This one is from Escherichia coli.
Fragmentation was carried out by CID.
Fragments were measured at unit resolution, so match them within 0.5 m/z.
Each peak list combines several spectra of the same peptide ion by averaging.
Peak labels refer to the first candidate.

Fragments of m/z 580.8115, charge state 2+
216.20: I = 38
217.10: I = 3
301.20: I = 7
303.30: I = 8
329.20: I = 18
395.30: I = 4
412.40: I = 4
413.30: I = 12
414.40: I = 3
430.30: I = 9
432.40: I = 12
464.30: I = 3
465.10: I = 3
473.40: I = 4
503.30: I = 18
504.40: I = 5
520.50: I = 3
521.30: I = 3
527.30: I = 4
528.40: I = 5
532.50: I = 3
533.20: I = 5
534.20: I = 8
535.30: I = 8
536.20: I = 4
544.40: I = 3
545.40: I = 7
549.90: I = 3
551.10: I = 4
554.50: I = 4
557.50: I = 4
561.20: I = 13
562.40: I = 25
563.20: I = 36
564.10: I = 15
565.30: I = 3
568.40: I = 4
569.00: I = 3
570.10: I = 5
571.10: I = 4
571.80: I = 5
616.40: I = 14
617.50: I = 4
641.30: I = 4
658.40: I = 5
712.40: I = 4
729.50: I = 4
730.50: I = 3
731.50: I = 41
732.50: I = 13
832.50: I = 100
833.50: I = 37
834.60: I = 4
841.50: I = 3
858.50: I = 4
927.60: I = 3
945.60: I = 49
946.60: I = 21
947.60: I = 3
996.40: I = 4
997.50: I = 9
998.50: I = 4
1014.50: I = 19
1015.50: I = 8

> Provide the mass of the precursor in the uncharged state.
The value is 1159.608 Da, the product of (m/z − 1.00728) and 2.

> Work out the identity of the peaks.
303.30  y3 +GVK
432.40  y4 +E
503.30  y5 +A
616.40  y6 +L
731.50  y7 +D
832.50  y8 +T
945.60  y9 +I
216.20  b2 +TN
329.20  b3 +I
430.30  b4 +T
545.40  b5 +D
658.40  b6 +L
729.50  b7 +A
858.50  b8 +E
1014.50  b10 +GV
927.60  y9-H2O
412.40  b4-H2O
413.30  b4-NH3
527.30  b5-H2O
641.30  b6-NH3
712.40  b7-NH3
841.50  b8-NH3
997.50  b10-NH3
301.20  a3
504.40  y5 isotope
617.50  y6 isotope
732.50  y7 isotope
833.50  y8 isotope
946.60  y9 isotope
998.50  b10-NH3 isotope
1015.50  b10 isotope

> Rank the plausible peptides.
TNITDLAEGVK
Estimated probability: 0.99

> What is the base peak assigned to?
Peak m/z 832.50 -> y8: the last 8 residues (TDLAEGVK), charge 1+.

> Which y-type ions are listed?
y3, y4, y5, y6, y7, y8 and y9.

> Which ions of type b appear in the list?
b2, b3, b4, b5, b6, b7, b8 and b10.

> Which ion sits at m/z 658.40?
m/z 658.40 is b6: the first 6 residues (TNITDL), charge 1+.